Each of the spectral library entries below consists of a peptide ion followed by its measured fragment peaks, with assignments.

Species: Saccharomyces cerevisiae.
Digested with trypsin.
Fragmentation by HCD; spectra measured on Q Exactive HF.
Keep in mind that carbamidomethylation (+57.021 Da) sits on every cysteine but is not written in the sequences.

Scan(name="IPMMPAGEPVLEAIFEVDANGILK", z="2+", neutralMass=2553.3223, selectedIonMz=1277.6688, MZ=[112.894,120.081,129.102,136.075,153.657,169.098,182.871,183.149,211.144,227.102,229.100,260.197,273.169,324.174,326.172,327.166,328.151,342.184,345.750,355.162,360.141,394.311,397.230,412.322,430.338,431.334,445.232,448.343,451.545,468.247,473.225,486.204,510.291,538.196,545.329,551.282,561.375,579.383,597.394,614.632,615.403,621.320,623.372,638.296,641.313,651.282,664.370,668.837,696.343,698.334,714.295,725.381,730.412,731.392,764.365,793.404,799.394,827.379,830.474,864.446,885.140,899.483,919.870,958.522,959.500,977.521,1023.496,1041.543,1042.057,1105.587,1106.581,1113.567,1218.657,1219.654,1221.623,1229.802,1230.788,1269.653,1289.708,1290.704,1336.655,1382.772,1418.714,1419.739,1442.649,1449.722,1492.210,1531.813,1532.800,1541.721,1727.976,1728.949,1913.984,1915.004,1938.953,1939.988,1940.942,2082.125,2083.102,2458.547], RelativeIntensity=[5,7,6,6,6,5,5,7,14,8,17,8,7,10,5,5,6,24,7,22,25,28,12,34,32,9,13,35,5,6,24,5,6,10,5,5,33,44,57,9,100,5,6,5,7,13,5,10,5,5,20,6,6,8,11,7,5,28,5,8,8,6,6,5,7,7,7,7,20,14,19,6,6,8,11,28,9,5,7,14,7,5,6,15,6,7,5,5,9,7,26,65,6,9,5,16,9,17,39,10], assignment=["","immonium F","y1-H2O","","","","","a2","b2","","","y2","","b3-H2O","internal EPV","","","b3","","internal PAGE","internal PMM","","","","","","a4","","","","b4","","internal PVLEA","","","internal PAGEPV","","","","","","","internal PVLEAI","","b6","","","","","b7","","","y7","","","","","b8","","","","","","y9","","","b10","y20++","","y10","","","y11","y11 M+1","","","","","y12","","b13","","","","","b14","","y14","","","y16","","y18","y18 M+1","","b18","","y20","",""])
Match probability: 99%

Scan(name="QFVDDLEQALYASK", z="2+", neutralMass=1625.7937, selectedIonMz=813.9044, MZ=[110.072,112.892,120.081,129.103,130.086,136.076,143.118,147.113,153.656,159.092,159.113,169.098,171.113,173.128,175.119,186.090,187.108,199.109,201.124,203.119,212.588,215.102,215.138,216.098,216.136,221.261,227.102,229.118,230.130,231.113,234.145,242.151,243.133,248.140,258.125,259.108,273.176,276.135,305.182,312.121,329.147,329.192,330.131,330.182,339.169,345.708,357.187,358.177,375.202,427.200,442.231,451.569,468.246,472.215,473.198,514.740,557.255,566.368,581.330,587.244,588.230,652.369,672.281,700.327,701.309,762.405,763.400,771.358,780.424,785.365,795.888,796.380,804.900,829.374,830.367,884.434,885.043,891.457,909.470,957.436,969.463,1019.467,1022.553,1028.472,1047.494,1056.531,1057.554,1108.510,1137.578,1141.557,1156.602,1234.590,1235.568,1252.606,1304.622,1351.677,1375.645,1383.033,1383.700,1498.738], RelativeIntensity=[14,8,57,34,15,60,10,30,10,24,11,11,8,14,10,9,12,7,19,9,11,14,14,12,11,10,16,8,27,64,56,10,13,97,41,17,7,53,69,8,8,16,36,20,10,9,21,45,27,9,10,11,94,21,22,11,9,9,41,34,49,50,25,14,17,8,26,11,53,15,7,8,76,14,10,8,10,14,78,19,9,8,51,42,8,10,14,7,47,36,10,9,8,100,13,69,11,12,10,11], assignment=["","","immonium F","y1-H2O","y1-NH3","immonium Y","","y1","","","","","","","","","internal VD-CO","","internal DL-CO","","","internal VD","internal LE-CO","","y2-H2O","","","internal DL","","","y2","","internal LE","a2","b2-H2O","b2-NH3","","b2","y3","","internal EQA","","internal VDD","","","","","b3-NH3","b3","","internal LEQA","","y4","b4-H2O","","","","","y5","b5-H2O","b5-NH3","y6","","b6-H2O","b6-NH3","","y7-NH3","","y7","","","","prec-H2O++","b7-H2O","","","","y8-H2O","y8","b8-H2O","","","y9","b9-H2O","","","","","y10","b10-H2O","","y11-H2O","","y11","b11-H2O","y12","b12-H2O","","","y13"])
Match probability: 99%

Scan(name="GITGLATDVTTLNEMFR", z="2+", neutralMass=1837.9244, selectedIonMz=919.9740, MZ=[101.071,102.055,104.053,110.071,120.081,129.103,136.076,141.102,143.118,147.113,159.076,159.092,169.098,169.133,171.113,173.129,175.119,176.103,183.113,183.148,185.129,187.108,197.128,199.181,200.140,201.124,211.144,211.181,215.139,216.099,226.119,227.140,228.134,229.119,231.098,239.175,242.150,243.133,244.093,244.165,245.130,254.150,272.160,280.166,284.160,287.136,288.121,297.190,298.173,301.187,310.213,311.172,322.186,325.188,329.182,340.224,341.221,343.200,345.140,355.197,357.176,372.226,382.208,396.266,397.246,399.189,400.219,411.263,414.272,417.202,424.255,430.230,440.215,442.268,453.228,458.223,483.254,485.310,495.293,513.308,527.246,559.274,582.269,614.342,640.332,696.312,697.325,809.399,910.445,1011.492,1110.561,1225.592,1326.639,1328.625,1379.670,1380.656,1397.676,1484.783,1510.778,1567.767], RelativeIntensity=[10,9,10,21,39,20,26,9,71,9,24,10,15,13,57,17,39,19,12,15,10,11,26,11,10,25,9,17,16,9,10,17,21,9,11,21,68,9,12,16,10,32,58,9,14,10,11,13,16,10,9,55,16,22,56,32,9,22,32,14,14,12,15,12,9,9,26,14,39,13,9,15,9,18,27,27,9,19,12,12,14,10,13,13,14,36,9,26,41,91,62,60,100,9,13,9,90,13,10,11], assignment=["","immonium E","immonium M","","immonium F","","","","a2","","internal TG","","","","b2","internal VT-CO","y1","","internal VT-H2O","","internal LA","","internal IT-H2O","","internal LN-CO","internal VT","","","internal IT","internal NE-CO","","","internal LN","","","","internal GLA","","internal NE","a3","","b3-H2O","b3","","","","internal ATD","","","a4","","b4-H2O","y2","","b4","","","internal TGLA","","","internal LNE","","","","","","","","a5","","b5-H2O","internal TTLN","","b5","y3","internal TLNE","","a6","b6-H2O","b6","","","y4","","","y5","","y6","y7","y8","y9","y10","y11","","y12-H2O","y12-NH3","y12","","","y14"])
Match probability: 90%

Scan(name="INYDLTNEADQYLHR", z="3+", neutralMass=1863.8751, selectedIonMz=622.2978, MZ=[101.071,102.055,104.053,110.072,118.086,120.081,129.102,130.086,136.062,136.076,141.102,147.076,147.113,159.092,169.134,171.112,173.129,175.119,183.113,183.149,185.165,189.087,197.128,199.181,200.139,201.123,211.108,211.143,212.104,214.155,215.139,216.098,217.082,227.175,228.134,229.116,231.170,233.164,235.145,237.123,242.150,244.093,250.119,265.118,270.181,278.113,279.098,296.196,303.145,312.180,320.173,324.228,332.155,346.150,349.175,353.186,361.245,369.688,372.132,386.168,393.141,394.232,394.679,425.264,437.224,451.221,489.197,493.765,507.764,531.274,575.379,588.320,600.288,604.346,663.302,680.333,691.299,696.828,699.354,716.386,738.364,787.458,804.378,807.430,819.399,831.405,851.443,873.443,885.467,901.436,902.462,936.478,986.524,1014.520,1015.564,1031.484,1049.561,1127.603,1145.536,1246.571], RelativeIntensity=[8,10,8,16,9,27,23,7,7,59,9,6,13,22,6,7,19,28,26,34,12,10,6,51,25,23,22,13,7,8,16,6,8,39,99,11,67,7,8,8,9,6,14,10,17,12,7,12,12,19,10,7,8,24,18,7,11,6,6,6,8,8,50,11,78,57,6,15,30,7,5,11,7,6,8,8,54,8,6,18,9,43,9,9,12,19,7,32,14,91,37,11,60,100,10,11,9,12,16,13], assignment=["immonium Q","immonium E","","immonium H","","","","","","immonium Y","","","","","","","","y1","","","","","","","a2","","b2-NH3","","","","","","","","b2","","","","","","","","","","","","","","","y2","","","","","","","","","","","internal NYD","","","y3","","","b4-NH3","","","","","y4","","","","y11++","","","y5-NH3","y5","","","","","","y6","","","","","y7","","","","","y8","","","y9","y10"])
Match probability: 99%

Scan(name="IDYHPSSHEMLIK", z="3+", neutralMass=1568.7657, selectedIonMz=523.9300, MZ=[110.072,120.081,127.087,129.102,130.087,136.076,143.118,147.113,155.081,157.061,157.097,159.092,166.061,171.113,173.128,175.072,175.119,182.864,183.113,183.149,185.165,199.108,200.140,201.124,211.144,221.260,229.118,242.076,246.182,257.125,258.149,260.089,260.196,270.109,273.132,284.104,296.160,301.129,302.172,326.209,331.127,339.129,367.125,372.687,381.251,384.153,398.145,409.244,412.182,414.207,416.157,423.261,455.220,461.250,469.213,477.189,483.229,500.255,501.245,504.323,515.259,521.275,533.734,538.226,542.711,564.315,580.799,589.805,598.266,599.253,601.298,602.298,614.628,633.364,647.315,651.352,663.383,669.265,715.380,728.849,744.369,746.352,747.382,777.421,782.348,801.357,818.455,843.438,845.416,857.456,876.431,885.035,892.458,895.431,920.956,932.463,944.498,949.473,1041.540,1382.770], RelativeIntensity=[100,42,9,67,45,37,35,61,14,10,9,11,8,33,84,8,9,9,11,12,9,22,9,58,20,8,17,12,9,18,15,10,14,17,14,12,17,43,11,11,10,12,10,29,13,11,21,44,14,8,35,24,16,8,8,22,16,9,20,10,8,33,41,9,20,43,14,9,9,27,15,20,12,11,10,8,13,21,16,19,56,11,9,17,34,12,12,10,34,8,24,11,16,21,8,8,12,50,79,9], assignment=["immonium H","","","y1-H2O","y1-NH3","immonium Y","","y1","","","","","","","","","","","","","","","","a2","","","b2","","","","","","y2","","","","","","","","","","","","","","","","","","internal DYH","","","","b8++","","","","","y4","","y9++","b9++","internal PSSHE","","","y10-H2O++","y10++","","b10++","","","","y5","","","","internal PSSHEM","","y12++","","","","","b7-H2O","","","","","y7","","","","","","","","","y9",""])
Match probability: 99%

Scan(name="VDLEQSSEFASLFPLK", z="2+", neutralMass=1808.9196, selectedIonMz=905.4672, MZ=[101.072,102.056,104.053,110.072,120.081,129.066,129.102,130.087,133.061,136.076,147.077,147.113,157.134,159.092,169.097,173.129,183.113,183.150,185.129,187.108,197.128,198.087,199.071,201.124,203.085,205.097,211.108,211.144,215.103,215.139,216.098,217.081,217.134,227.104,228.135,229.118,240.098,243.134,245.130,246.145,258.109,260.197,261.159,276.135,282.182,300.191,320.125,327.130,328.115,328.187,339.240,340.148,344.147,346.130,357.250,358.161,358.211,368.160,371.194,391.160,411.223,415.147,419.229,429.237,439.200,457.229,486.216,493.200,504.318,522.220,585.287,607.782,617.293,617.401,633.268,668.339,673.303,681.310,693.362,704.321,704.434,775.472,869.417,872.382,922.541,923.532,985.475,986.466,1051.590,1099.507,1138.615,1213.546,1214.549,1225.650,1336.683,1353.708,1360.600,1361.609,1482.733,1563.658], RelativeIntensity=[9,7,10,6,49,6,11,9,20,9,4,23,8,8,8,4,4,13,5,11,4,4,8,19,5,9,3,16,33,13,6,6,4,3,4,17,15,24,6,12,11,9,4,6,7,5,11,4,5,31,4,3,4,4,100,13,5,6,10,7,4,4,4,5,7,14,7,5,38,4,4,5,4,6,4,4,4,5,8,5,15,15,4,5,19,4,3,5,10,5,21,4,10,32,10,15,3,7,7,3], assignment=["immonium Q","immonium E","","","immonium F","","y1-H2O","y1-NH3","","","","y1","","","","internal SL-CO","internal SL-H2O","internal PL-CO","","a2","","internal QS-H2O","internal SE-H2O","internal SL","","","","internal PL","b2","internal LE-CO","internal QS","internal SE","internal FP-CO","","","internal DL","internal EQ-H2O","internal LE","internal FP","","internal EQ","y2","internal LF","","","a3","","","","b3","y3-H2O","internal DLE-H2O","","","y3","internal DLE","internal LFP","","internal LEQ","","","","internal FASL","a4","","b4","internal DLEQ","","y4","","b5","","","y5","","","","","","","y6","y7","","","y8","","","","y9","","y10","","","y11","y12-NH3","y12","","","",""])
Match probability: 99%